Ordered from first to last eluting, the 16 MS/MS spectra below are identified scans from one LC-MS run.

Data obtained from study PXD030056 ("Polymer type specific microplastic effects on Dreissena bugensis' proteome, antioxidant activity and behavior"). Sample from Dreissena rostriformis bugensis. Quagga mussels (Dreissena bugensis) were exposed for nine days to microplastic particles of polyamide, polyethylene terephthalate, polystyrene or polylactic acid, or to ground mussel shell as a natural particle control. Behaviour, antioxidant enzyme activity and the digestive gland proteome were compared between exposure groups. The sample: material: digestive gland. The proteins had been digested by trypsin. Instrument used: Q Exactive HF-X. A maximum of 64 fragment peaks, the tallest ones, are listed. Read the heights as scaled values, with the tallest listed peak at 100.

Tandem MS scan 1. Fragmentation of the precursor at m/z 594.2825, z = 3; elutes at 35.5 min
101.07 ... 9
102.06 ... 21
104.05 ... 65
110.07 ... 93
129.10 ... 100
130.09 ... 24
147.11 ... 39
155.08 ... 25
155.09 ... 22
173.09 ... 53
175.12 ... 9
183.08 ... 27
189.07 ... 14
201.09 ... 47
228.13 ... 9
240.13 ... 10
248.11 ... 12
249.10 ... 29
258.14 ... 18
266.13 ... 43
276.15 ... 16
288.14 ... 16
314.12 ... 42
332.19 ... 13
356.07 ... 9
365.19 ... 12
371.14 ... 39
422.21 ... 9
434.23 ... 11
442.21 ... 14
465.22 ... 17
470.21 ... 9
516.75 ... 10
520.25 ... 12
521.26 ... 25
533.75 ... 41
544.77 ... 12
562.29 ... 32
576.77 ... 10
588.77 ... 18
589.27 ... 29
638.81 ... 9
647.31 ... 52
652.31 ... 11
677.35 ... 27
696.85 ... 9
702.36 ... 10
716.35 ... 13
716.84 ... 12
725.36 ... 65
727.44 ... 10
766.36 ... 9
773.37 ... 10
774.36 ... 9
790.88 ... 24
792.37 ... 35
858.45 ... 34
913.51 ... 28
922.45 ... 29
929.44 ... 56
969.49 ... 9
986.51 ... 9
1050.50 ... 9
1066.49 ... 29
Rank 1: EAMGVVQHHDGVSGTEK
Confidence: near certain
Share of listed intensity explained: 74%
Measured neutral mass: 1779.826 Da
What each peak is: imm Q (101.07), a1 (102.06), imm M (104.05), imm H (110.07), y1-H2O (129.10), y1-NH3 (130.09), y1 (147.11), a2 (173.09), b2-H2O (183.08), MG internal (189.07), b2 (201.09), VQ internal (228.13), y2-H2O (258.14), QH internal (266.13), y2 (276.15), MGV internal (288.14), b3-H2O (314.12), VQH internal (365.19), b4-H2O (371.14), y4 (434.23), y9++ (465.22), b5-H2O (470.21), y5 (521.26), y10++ (533.75), y11-H2O++ (588.77), y11-NH3++ (589.27), y12++ (647.31), y7 (677.35), y13++ (696.85), y14-H2O++ (716.35), y14-NH3++ (716.84), y14++ (725.36), y8-H2O (774.36), y15++ (790.88), y8 (792.37), y9 (929.44), y10 (1066.49)

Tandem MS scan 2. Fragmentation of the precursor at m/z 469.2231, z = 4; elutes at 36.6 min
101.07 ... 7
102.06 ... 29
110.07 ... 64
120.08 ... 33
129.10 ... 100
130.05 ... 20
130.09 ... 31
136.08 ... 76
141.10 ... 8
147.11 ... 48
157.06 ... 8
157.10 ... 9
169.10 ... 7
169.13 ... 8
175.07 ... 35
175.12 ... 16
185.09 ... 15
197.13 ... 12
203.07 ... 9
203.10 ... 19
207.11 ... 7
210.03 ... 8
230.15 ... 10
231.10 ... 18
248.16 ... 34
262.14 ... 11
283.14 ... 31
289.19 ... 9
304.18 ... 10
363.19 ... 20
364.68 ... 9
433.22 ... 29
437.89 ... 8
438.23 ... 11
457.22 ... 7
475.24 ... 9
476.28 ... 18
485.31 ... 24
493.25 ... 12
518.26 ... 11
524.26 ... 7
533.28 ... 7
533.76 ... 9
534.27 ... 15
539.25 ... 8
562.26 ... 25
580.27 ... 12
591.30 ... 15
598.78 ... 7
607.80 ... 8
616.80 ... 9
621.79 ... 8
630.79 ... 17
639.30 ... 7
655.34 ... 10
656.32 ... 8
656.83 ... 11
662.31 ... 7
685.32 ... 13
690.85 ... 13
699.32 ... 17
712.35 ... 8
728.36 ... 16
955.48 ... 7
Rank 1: DSTEETKQNIHDVETK
Confidence: near certain
Share of listed intensity explained: 45%
Measured neutral mass: 1872.863 Da
What each peak is: imm Q (101.07), imm E (102.06), imm H (110.07), y1-H2O (129.10), y1-NH3 (130.09), y1 (147.11), a2 (175.07), b2 (203.07), y2-H2O (230.15), y2 (248.16), y6++ (364.68), y11+++ (438.23), y4 (476.28), QNIH internal (493.25), y13+++ (524.26), y9-H2O++ (533.28), y9-NH3++ (533.76), y5 (591.30), y11++ (656.83), y12-H2O++ (712.35), y6 (728.36), y8 (955.48)

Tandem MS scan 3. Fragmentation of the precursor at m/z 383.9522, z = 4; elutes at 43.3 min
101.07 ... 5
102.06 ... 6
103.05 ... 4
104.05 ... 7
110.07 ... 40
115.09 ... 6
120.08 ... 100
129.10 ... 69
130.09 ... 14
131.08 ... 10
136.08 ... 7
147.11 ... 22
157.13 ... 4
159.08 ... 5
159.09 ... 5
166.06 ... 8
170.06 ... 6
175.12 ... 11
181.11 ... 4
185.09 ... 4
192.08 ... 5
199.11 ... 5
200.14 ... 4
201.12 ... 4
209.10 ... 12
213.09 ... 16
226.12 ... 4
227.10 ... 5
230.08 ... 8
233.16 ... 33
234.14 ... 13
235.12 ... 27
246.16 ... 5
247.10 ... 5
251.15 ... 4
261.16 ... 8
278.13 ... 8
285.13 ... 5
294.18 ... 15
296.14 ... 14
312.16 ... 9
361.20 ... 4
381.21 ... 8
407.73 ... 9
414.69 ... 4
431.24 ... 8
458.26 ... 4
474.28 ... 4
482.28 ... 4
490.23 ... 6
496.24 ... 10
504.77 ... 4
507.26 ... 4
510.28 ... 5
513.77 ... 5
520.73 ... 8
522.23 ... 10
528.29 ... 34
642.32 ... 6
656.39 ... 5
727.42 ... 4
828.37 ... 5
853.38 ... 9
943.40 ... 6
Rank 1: FINDQTSAKPHFK
Confidence: near certain
Share of listed intensity explained: 62%
Measured neutral mass: 1531.780 Da
What each peak is: imm Q (101.07), imm H (110.07), imm F (120.08), y1-H2O (129.10), y1-NH3 (130.09), SA-CO internal (131.08), y1 (147.11), SA internal (159.08), AK internal (200.14), ND internal (230.08), a2 (233.16), PH internal (235.12), b2 (261.16), HF internal (285.13), y2 (294.18), y7++ (407.73), y3 (431.24), y8++ (458.26), b4 (490.23), y9-NH3++ (513.77), y4 (528.29), y5 (656.39), y6 (727.42)

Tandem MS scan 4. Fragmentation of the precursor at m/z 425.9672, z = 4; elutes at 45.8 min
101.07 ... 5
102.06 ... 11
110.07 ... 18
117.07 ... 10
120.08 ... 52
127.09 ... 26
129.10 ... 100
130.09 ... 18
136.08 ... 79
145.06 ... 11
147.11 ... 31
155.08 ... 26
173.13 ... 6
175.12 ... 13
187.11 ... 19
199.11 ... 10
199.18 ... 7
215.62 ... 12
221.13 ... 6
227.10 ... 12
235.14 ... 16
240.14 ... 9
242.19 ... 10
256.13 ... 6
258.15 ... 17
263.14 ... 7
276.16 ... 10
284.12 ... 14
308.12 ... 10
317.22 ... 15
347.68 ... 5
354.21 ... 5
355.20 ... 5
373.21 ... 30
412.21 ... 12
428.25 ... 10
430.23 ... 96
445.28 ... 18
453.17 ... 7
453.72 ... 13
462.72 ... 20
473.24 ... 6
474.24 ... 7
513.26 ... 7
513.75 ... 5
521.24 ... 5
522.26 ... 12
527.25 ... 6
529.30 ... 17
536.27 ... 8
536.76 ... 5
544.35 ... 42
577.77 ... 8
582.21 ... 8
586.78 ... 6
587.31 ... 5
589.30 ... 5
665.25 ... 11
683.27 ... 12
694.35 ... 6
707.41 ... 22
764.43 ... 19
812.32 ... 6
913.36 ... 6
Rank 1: LKEEGHETFTVGPEK
Confidence: near certain
Share of listed intensity explained: 59%
Measured neutral mass: 1699.840 Da
What each peak is: imm E (102.06), imm H (110.07), imm F (120.08), GP-CO internal (127.09), y1-H2O (129.10), y1-NH3 (130.09), y1 (147.11), GP internal (155.08), y3++ (187.11), PE-CO internal (199.11), y4++ (215.62), PE internal (227.10), b2 (242.19), y2-H2O (258.15), y2 (276.16), GPE internal (284.12), b6++ (347.68), y3-H2O (355.20), y3 (373.21), b7++ (412.21), y4 (430.23), EEGH internal (453.17), b8-H2O++ (453.72), b8++ (462.72), b9-H2O++ (527.25), y5 (529.30), b10-H2O++ (577.77), b10++ (586.78), b6 (694.35)

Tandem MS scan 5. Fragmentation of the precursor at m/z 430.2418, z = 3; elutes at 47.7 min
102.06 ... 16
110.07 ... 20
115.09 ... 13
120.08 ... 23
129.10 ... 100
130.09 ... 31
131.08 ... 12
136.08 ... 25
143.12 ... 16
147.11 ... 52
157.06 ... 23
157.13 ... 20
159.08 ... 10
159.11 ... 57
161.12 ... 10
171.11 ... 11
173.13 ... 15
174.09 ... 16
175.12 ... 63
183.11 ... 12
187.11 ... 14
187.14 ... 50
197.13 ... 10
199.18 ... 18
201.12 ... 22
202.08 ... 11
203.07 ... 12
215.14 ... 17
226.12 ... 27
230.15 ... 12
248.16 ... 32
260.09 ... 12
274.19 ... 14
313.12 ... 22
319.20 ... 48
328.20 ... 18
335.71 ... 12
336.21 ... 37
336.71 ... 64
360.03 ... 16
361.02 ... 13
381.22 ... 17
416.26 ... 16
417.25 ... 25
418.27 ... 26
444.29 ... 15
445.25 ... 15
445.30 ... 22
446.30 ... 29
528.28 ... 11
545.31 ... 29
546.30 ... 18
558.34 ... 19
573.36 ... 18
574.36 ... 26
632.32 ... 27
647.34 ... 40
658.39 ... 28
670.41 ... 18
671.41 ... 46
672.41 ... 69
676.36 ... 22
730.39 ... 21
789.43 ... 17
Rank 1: NSGLKEELVATK
Confidence: near certain
Share of listed intensity explained: 24%
Measured neutral mass: 1287.704 Da
What each peak is: imm E (102.06), y1-H2O (129.10), y1-NH3 (130.09), y1 (147.11), a2 (174.09), y4-NH3++ (201.12), b2 (202.08), y2-H2O (230.15), y2 (248.16), y3 (319.20), y4 (418.27), y7 (789.43)

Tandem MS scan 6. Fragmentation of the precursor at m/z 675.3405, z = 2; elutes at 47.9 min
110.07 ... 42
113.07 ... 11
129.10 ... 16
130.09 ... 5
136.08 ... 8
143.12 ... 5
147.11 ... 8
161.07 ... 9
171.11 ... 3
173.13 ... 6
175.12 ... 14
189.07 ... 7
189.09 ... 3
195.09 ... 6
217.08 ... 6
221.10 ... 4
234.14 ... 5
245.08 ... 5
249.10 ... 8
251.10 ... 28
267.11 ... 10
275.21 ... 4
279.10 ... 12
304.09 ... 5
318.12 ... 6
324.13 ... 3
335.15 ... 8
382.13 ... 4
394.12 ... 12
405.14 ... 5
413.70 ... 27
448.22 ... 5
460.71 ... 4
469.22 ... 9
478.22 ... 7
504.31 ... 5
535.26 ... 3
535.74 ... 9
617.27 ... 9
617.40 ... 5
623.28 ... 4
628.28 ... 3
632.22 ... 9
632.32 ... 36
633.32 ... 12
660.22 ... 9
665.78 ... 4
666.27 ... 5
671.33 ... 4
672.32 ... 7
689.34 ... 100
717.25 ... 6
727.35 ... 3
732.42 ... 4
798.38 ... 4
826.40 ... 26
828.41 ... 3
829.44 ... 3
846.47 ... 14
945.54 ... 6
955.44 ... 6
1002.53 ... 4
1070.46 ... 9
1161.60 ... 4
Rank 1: GMDTVNDITQKK
Confidence: very likely
Share of listed intensity explained: 16%
Measured neutral mass: 1348.666 Da
What each peak is: y1-H2O (129.10), y1-NH3 (130.09), y1 (147.11), a2 (161.07), b2 (189.07), y2 (275.21), b3 (304.09), b4 (405.14), y4 (504.31), y5 (617.40), y6 (732.42), y7-NH3 (829.44), y7 (846.47), y8 (945.54), y10 (1161.60)

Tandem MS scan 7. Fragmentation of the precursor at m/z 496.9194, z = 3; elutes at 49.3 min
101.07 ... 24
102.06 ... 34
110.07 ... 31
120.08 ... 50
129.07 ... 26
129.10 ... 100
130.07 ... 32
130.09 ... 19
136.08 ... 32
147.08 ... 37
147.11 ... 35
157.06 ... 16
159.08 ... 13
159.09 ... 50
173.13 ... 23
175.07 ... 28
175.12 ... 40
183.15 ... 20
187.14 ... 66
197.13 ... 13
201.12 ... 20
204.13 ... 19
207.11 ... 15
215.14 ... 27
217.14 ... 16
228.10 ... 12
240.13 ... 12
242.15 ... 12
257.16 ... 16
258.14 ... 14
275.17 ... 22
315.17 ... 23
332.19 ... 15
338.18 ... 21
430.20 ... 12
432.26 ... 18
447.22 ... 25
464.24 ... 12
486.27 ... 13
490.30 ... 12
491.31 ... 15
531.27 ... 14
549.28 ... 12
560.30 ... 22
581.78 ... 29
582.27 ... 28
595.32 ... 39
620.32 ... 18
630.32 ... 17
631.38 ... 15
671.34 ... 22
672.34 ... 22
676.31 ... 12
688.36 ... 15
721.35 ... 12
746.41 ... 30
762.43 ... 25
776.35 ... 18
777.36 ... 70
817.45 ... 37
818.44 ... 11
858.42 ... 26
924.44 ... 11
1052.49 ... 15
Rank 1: KQTQWEQLDQGK
Confidence: near certain
Share of listed intensity explained: 34%
Measured neutral mass: 1487.736 Da
What each peak is: imm Q (101.07), imm E (102.06), b2-H2O++ (120.08), y1-H2O (129.10), y1-NH3 (130.09), y1 (147.11), imm W (159.09), y2 (204.13), b2-NH3 (240.13), b2 (257.16), y3-NH3 (315.17), y3 (332.19), y4-NH3 (430.20), y4 (447.22), b4 (486.27), y5 (560.30), y6-NH3 (671.34), b5 (672.34), y6 (688.36)

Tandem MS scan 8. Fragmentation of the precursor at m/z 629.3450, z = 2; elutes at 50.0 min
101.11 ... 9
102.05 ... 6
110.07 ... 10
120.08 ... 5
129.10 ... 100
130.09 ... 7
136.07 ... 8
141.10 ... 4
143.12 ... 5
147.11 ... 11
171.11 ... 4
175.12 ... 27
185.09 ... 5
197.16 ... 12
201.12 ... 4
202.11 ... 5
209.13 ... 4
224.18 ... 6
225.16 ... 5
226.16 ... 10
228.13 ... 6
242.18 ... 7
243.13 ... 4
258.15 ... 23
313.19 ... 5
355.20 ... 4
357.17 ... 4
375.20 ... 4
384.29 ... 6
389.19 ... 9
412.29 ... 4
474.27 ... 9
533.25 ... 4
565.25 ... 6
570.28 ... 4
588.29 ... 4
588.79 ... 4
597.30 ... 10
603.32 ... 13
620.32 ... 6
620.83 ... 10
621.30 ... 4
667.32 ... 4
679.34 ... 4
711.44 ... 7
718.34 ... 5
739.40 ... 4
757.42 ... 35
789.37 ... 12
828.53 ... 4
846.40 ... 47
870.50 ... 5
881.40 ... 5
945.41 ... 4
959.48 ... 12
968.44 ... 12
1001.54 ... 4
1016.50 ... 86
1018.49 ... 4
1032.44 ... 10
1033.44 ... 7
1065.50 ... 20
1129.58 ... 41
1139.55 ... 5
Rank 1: KLGLGGEEVAER
Confidence: near certain
Share of listed intensity explained: 43%
Measured neutral mass: 1256.675 Da
What each peak is: a1 (101.11), imm E (102.05), y1 (175.12), b2-H2O (224.18), b2-NH3 (225.16), GLG internal (228.13), b2 (242.18), LGGE internal (357.17), y3 (375.20), a4 (384.29), b4 (412.29), y4 (474.27), y5 (603.32), p-NH3++ (620.83), y7 (789.37), y8 (846.40), y9 (959.48), y10 (1016.50), y11 (1129.58)

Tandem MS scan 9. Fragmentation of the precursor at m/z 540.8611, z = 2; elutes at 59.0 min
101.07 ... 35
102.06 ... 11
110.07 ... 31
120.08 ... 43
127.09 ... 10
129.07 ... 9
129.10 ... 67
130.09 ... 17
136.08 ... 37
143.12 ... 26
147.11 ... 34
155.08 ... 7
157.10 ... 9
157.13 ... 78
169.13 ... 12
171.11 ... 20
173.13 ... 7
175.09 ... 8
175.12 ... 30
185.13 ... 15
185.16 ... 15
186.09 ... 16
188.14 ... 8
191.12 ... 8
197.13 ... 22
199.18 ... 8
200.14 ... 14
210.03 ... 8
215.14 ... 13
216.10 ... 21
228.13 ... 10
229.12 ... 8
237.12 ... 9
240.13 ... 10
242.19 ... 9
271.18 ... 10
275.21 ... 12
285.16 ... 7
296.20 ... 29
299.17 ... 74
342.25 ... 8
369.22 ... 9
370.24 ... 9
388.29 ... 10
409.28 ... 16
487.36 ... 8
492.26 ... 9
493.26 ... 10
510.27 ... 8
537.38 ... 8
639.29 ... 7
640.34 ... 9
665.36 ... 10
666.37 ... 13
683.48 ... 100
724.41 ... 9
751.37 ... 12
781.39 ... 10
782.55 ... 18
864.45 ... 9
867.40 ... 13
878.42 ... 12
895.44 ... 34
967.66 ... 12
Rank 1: LGQVPVVLKK
Confidence: near certain
Share of listed intensity explained: 42%
Measured neutral mass: 1079.708 Da
What each peak is: imm Q (101.07), y1-H2O (129.10), y1-NH3 (130.09), a2 (143.12), y1 (147.11), b2 (171.11), a3 (271.18), y2 (275.21), GQV internal (285.16), VPV internal (296.20), b3 (299.17), y6++ (342.25), y3 (388.29), PVVL internal (409.28), y4 (487.36), PVVLK internal (537.38), y6 (683.48), y7 (782.55)

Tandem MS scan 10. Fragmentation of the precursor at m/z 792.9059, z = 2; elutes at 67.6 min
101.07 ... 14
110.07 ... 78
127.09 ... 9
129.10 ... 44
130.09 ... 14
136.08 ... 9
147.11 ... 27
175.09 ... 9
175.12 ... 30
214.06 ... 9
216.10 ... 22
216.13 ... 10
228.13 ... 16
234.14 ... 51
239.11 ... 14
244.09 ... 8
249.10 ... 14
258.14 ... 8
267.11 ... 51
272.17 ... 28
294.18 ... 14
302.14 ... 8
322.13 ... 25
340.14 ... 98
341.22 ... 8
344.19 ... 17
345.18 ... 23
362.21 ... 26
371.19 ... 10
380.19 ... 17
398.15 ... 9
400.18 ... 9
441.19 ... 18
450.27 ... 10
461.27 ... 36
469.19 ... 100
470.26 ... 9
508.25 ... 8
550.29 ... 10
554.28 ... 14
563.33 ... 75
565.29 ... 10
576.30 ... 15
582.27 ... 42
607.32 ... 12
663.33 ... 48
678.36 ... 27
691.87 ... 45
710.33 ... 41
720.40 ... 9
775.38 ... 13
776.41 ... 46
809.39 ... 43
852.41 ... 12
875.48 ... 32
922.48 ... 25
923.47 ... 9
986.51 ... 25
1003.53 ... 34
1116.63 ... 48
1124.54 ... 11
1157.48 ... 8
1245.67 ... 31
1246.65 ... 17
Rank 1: AMHEIQVISDVQSK
Confidence: near certain
Share of listed intensity explained: 80%
Measured neutral mass: 1583.797 Da
What each peak is: imm Q (101.07), imm H (110.07), y1-H2O (129.10), y1-NH3 (130.09), y1 (147.11), a2 (175.09), QS internal (216.10), y2-H2O (216.13), QV internal (228.13), y2 (234.14), HE-CO internal (239.11), HE-H2O internal (249.10), HE internal (267.11), SDV internal (302.14), b3-H2O (322.13), b3 (340.14), IQV internal (341.22), y3-H2O (344.19), y3-NH3 (345.18), y3 (362.21), EIQ internal (371.19), HEI internal (380.19), MHE internal (398.15), a4 (441.19), y4 (461.27), b4 (469.19), EIQV internal (470.26), HEIQ internal (508.25), y10-NH3++ (550.29), a5 (554.28), y5 (576.30), b5 (582.27), y6 (663.33), y12++ (691.87), b6 (710.33), y7 (776.41), b7 (809.39), y8 (875.48), b8 (922.48), y9-NH3 (986.51), y9 (1003.53), y10 (1116.63), b10 (1124.54), y11 (1245.67)

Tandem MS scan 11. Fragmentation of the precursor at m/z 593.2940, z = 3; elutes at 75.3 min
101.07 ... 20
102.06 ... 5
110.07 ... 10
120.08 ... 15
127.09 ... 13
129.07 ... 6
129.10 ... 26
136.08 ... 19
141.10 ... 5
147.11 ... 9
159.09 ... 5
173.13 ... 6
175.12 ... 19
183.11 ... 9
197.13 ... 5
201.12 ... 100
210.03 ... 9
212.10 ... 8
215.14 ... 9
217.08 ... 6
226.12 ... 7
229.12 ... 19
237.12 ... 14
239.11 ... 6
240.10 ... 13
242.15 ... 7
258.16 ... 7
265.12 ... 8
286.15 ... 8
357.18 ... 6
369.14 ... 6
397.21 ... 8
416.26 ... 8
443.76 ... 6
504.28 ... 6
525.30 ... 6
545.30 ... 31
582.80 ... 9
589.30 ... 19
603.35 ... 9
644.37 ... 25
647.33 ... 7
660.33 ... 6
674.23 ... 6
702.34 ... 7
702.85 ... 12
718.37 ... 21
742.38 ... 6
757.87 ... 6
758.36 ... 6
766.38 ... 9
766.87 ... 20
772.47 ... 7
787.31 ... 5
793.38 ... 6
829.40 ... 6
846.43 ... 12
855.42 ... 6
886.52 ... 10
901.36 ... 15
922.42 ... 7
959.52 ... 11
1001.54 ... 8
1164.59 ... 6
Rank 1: DIQQEYDNKVEQIR
Confidence: near certain
Share of listed intensity explained: 50%
Measured neutral mass: 1776.860 Da
What each peak is: imm Q (101.07), imm E (102.06), imm Y (136.08), y1 (175.12), a2 (201.12), b2 (229.12), IQ internal (242.15), b3 (357.18), y3 (416.26), y7++ (443.76), y4 (545.30), y9++ (582.80), y5 (644.37), y10++ (647.33), y11-H2O++ (702.34), y11-NH3++ (702.85), y12-H2O++ (766.38), y12-NH3++ (766.87), y6 (772.47), b13-H2O++ (793.38), y7 (886.52), y8 (1001.54), y9 (1164.59)

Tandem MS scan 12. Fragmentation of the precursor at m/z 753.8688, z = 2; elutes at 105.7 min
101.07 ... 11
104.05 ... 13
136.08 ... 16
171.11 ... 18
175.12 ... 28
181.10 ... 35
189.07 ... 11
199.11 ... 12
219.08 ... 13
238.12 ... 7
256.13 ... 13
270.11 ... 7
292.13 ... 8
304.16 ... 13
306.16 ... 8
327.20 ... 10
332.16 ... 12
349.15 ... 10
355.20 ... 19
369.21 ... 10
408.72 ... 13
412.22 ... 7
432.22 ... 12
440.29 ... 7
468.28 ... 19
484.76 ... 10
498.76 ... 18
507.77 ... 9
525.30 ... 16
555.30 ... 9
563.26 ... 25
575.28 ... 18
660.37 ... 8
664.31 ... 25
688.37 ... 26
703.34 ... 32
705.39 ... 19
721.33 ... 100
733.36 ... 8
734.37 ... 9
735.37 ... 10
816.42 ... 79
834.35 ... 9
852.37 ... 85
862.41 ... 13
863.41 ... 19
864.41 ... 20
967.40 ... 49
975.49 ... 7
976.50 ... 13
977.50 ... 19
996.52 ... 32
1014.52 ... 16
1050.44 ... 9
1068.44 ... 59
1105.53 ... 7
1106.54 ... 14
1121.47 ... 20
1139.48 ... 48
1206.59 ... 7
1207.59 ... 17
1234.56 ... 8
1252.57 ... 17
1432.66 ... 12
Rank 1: MGLTEIEAVQEMR
Confidence: very likely
Share of listed intensity explained: 10%
Measured neutral mass: 1505.723 Da
What each peak is: imm Q (101.07), imm M (104.05), y1 (175.12), b2 (189.07), y2 (306.16), y4 (563.26), y6 (733.36), y7 (862.41), y8 (975.49)

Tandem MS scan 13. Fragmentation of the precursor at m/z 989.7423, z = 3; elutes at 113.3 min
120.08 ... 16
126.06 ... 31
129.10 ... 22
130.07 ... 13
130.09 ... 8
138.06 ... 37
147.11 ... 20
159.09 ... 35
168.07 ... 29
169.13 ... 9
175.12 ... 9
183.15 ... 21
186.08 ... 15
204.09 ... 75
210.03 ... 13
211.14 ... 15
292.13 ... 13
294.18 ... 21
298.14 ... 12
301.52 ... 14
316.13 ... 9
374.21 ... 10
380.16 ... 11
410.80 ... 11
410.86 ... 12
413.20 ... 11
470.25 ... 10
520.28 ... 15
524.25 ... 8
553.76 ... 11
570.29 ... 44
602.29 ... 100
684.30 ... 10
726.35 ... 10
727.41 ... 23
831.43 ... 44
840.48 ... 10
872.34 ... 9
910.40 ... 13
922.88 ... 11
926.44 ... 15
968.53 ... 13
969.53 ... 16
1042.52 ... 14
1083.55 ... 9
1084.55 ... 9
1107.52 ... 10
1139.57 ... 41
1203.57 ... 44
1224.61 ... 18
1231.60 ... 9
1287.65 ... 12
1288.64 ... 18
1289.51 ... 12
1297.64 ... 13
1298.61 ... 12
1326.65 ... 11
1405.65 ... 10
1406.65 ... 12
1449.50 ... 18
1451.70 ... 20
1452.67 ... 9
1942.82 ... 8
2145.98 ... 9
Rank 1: KPDDWDDEM(+15.99)DGEWEPPM(+15.99)IDNPEFK
Confidence: very likely
Share of listed intensity explained: 38%
Measured neutral mass: 2966.205 Da
What each peak is: imm F (120.08), y1-H2O (129.10), y1-NH3 (130.09), y1 (147.11), imm W (159.09), y2 (294.18), y4 (520.28), y9++ (553.76), y10-CH4SO++ (570.29), y10++ (602.29), PPM(+15.99)IDN internal (684.30), b7 (872.34), y15++ (910.40), y9-CH4SO (1042.52), y10-CH4SO (1139.57), y10 (1203.57), b12 (1449.50)

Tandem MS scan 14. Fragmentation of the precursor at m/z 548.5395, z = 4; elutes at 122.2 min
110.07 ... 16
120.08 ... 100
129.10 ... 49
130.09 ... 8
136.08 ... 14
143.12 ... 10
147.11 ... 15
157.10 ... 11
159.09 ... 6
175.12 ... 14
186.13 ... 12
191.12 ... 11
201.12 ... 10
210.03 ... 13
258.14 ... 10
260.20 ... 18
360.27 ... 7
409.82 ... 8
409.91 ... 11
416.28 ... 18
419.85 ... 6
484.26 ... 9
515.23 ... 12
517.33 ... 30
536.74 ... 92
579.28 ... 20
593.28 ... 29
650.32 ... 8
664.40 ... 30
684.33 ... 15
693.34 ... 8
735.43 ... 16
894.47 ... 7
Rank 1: GVFKDTHGDDLLSAAFTGVLK
Confidence: near certain
Share of listed intensity explained: 74%
Measured neutral mass: 2190.129 Da
What each peak is: imm H (110.07), imm F (120.08), a2 (129.10), y1-NH3 (130.09), y1 (147.11), b2 (157.10), LS internal (201.12), TGV internal (258.14), y2 (260.20), y4 (416.28), y5 (517.33), b10++ (536.74), b11++ (593.28), y6 (664.40), b13-H2O++ (684.33), b13++ (693.34), y7 (735.43)

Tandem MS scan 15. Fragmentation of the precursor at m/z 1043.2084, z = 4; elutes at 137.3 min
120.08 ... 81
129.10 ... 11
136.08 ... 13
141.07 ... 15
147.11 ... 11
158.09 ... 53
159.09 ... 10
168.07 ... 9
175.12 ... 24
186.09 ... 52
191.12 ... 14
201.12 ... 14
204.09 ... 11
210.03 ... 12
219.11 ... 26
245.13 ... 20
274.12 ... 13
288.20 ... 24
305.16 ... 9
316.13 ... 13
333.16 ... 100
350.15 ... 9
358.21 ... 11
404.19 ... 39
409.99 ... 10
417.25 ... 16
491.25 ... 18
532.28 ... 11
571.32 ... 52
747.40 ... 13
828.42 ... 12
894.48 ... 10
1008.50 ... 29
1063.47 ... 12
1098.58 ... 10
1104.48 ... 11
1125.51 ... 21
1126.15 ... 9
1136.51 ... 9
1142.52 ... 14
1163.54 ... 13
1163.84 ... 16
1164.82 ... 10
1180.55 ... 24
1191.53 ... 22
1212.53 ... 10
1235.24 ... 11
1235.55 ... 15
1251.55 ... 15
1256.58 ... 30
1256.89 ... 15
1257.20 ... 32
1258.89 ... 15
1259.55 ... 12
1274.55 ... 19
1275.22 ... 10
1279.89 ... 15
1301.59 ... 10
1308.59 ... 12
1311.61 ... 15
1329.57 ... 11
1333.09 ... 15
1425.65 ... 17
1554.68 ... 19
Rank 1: NAFAMFDADNTGHISEDYM(+15.99)KDLLENMGDNFSKDEIR
Confidence: very likely
Share of listed intensity explained: 56%
Measured neutral mass: 4168.804 Da
What each peak is: imm F (120.08), imm Y (136.08), a2 (158.09), y1 (175.12), b2 (186.09), AF-CO internal (191.12), IS internal (201.12), AF internal (219.11), y2 (288.20), a3 (305.16), b3-NH3 (316.13), b3 (333.16), FAM internal (350.15), b4 (404.19), y3 (417.25), y4 (532.28), y6 (747.40), y7 (894.48), y8 (1008.50), y10-NH3 (1163.54), y10 (1180.55), y31+++ (1212.53), y33+++ (1279.89), b23++ (1308.59), y11 (1311.61), y22++ (1333.09), y12 (1425.65), y13 (1554.68)

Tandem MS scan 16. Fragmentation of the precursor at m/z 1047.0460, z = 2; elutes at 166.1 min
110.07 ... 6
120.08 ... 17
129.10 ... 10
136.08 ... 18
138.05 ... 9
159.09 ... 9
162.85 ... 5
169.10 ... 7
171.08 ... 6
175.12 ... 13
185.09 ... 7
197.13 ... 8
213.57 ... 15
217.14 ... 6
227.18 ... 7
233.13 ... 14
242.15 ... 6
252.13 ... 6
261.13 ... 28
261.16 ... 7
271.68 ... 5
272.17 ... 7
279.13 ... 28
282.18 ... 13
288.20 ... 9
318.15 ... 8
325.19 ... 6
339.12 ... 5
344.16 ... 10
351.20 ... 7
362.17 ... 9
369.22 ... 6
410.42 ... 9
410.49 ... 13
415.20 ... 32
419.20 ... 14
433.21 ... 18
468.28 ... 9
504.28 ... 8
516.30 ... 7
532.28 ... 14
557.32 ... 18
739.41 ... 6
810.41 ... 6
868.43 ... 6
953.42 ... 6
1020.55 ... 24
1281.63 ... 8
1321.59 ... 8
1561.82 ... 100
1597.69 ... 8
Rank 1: M(+15.99)LTAVPALMEPIYMVEIR
Confidence: very likely
Share of listed intensity explained: 54%
Measured neutral mass: 2092.077 Da
What each peak is: imm Y (136.08), PA internal (169.10), y1 (175.12), b2-CH4SO (197.13), a2 (233.13), b2 (261.13), PAL internal (282.18), y2 (288.20), b3-H2O (344.16), b3 (362.17), b4-H2O (415.20), b4 (433.21), b5-CH4SO (468.28), a5 (504.28), b5 (532.28), y6 (810.41), y8 (1020.55), y13 (1561.82)